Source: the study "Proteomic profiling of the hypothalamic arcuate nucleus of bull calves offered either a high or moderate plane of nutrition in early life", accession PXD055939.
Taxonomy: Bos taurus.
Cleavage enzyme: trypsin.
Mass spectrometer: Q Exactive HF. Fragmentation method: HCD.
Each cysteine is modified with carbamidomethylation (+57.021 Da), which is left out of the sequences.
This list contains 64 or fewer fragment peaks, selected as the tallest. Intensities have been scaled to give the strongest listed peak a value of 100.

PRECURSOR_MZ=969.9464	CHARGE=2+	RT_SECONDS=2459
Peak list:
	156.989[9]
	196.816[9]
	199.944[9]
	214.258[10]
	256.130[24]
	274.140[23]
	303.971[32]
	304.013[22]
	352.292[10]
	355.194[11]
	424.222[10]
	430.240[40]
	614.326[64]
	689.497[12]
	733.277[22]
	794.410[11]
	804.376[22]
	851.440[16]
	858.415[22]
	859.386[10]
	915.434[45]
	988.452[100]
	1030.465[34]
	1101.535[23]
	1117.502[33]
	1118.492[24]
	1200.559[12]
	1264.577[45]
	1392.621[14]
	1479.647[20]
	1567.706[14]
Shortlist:
1. VSSVSSQFSDGPM[Oxidation]PSPSAR 0.99
PTMs: oxidation on M13
Molecular formula: C80H127N23O31S
Bonds covered: 10 of 18
Protein match: Protein tyrosine phosphatase receptor type N2 (PTPRN2, F1MDF8)
Residues: 673-691
Protein's organism: Bos taurus
Neutral mass: 1937.878 Da
Explained peaks:
256.130: b3-H2O
274.140: b3
355.194: b4-H2O
430.240: y4
614.326: y6
851.440: y9-CH4SO
858.415: y8
915.434: y9
1030.465: y10
1117.502: y11
1200.559: y12-CH4SO
1264.577: y12
1392.621: y13
1479.647: y14